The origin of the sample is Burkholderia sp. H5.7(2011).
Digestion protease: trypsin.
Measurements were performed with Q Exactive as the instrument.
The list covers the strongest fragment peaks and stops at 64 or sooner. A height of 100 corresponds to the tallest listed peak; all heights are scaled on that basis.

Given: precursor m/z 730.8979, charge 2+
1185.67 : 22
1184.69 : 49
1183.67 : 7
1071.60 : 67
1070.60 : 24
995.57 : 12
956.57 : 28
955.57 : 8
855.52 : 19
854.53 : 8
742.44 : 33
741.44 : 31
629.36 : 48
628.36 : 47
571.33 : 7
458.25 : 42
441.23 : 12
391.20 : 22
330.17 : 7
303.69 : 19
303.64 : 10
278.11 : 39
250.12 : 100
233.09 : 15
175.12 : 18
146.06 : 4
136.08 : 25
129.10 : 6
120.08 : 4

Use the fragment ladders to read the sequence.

Precursor (2+) at m/z 730.8979: neutral mass 1459.781 Da.

Stepping through the y ions from the C-terminus, beginning from water plus a proton (19.018):
y1 175.12: +156.10 = R
y3 458.25: +283.13 = a gap that could be P + W
y4 571.33: +113.08 = L/I
y5 628.36: +57.03 = G
y6 741.44: +113.08 = L/I
y7 854.53: +113.09 = L/I
y8 955.57: +101.04 = T
y9 1070.60: +115.03 = D
y10 1183.67: +113.07 = L/I
The gap from the last y ion to the whole peptide (MH+) is 277.12, which corresponds to a gap that could be N + Y

b series, read from the N-terminus, beginning at a proton (1.007):
b2 278.11: +277.10 = a gap that could be N + Y
b3 391.20: +113.09 = L/I

Result: [277.10]LDTLLGL[283.13]R, incomplete where a mass is shown. L = Leu or Ile.

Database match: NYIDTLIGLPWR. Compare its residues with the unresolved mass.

- NY: calculated 277.106, observed 277.10
- PW: calculated 283.132, observed 283.13
Its calculated mass is 1459.782 Da, and the precursor gives 1459.781.

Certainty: secure
Annotated peaks: a2 250.12, y5 628.36, y3 458.25, b2 278.11, y6 741.44, imm(Y) 136.08, y9 1070.60, b3 391.20, y1 175.12, y3-NH3 441.23, y7 854.53, y8 955.57, int IDT 330.17, y4 571.33, y10 1183.67